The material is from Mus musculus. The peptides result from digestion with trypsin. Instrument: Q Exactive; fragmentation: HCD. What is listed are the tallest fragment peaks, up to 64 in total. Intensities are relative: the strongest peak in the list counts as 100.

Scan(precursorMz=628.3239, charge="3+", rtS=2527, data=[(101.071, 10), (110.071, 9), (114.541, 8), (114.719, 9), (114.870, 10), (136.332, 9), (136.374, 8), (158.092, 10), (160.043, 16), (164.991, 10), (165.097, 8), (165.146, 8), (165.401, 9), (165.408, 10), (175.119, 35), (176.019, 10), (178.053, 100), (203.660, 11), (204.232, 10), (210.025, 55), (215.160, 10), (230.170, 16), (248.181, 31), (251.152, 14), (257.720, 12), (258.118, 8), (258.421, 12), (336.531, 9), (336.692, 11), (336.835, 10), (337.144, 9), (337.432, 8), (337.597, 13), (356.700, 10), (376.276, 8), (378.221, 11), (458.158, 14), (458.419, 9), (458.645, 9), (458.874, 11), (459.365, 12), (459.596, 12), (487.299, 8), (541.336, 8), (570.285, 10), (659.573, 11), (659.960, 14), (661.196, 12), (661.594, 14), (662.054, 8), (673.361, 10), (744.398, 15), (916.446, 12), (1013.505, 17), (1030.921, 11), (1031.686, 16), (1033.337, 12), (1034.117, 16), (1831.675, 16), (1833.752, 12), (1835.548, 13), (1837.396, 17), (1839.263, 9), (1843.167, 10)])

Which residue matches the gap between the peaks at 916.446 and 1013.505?
The gap comes to 97.059. The residue that fits is proline (P), residue mass 97.053.

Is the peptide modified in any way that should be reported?
Yes, namely a TMT 6/10/11-plex tag on the N-terminus.

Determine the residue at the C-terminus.
Residue: arginine (R).

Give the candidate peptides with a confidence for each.
[+229.1629]-RDPNASPGDAGEQAIR
P(correct): 99%

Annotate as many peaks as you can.
m/z 101.07: imm Q
m/z 158.09: y1-17
m/z 175.12: y1
m/z 230.17: whole tag
m/z 251.15: b2(2+)
m/z 356.70: b4(2+)
m/z 487.30: y4
m/z 570.29: b9(2+)
m/z 673.36: y6
m/z 744.40: y7
m/z 916.45: y9
m/z 1013.51: y10

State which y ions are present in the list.
y1, y4, y6, y7, y9 and y10.

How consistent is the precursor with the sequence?
The m/z should be 628.3238 in theory, so the error is +0.1 ppm.

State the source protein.
Vinculin (Vcl, Q64727), residues 285 to 300.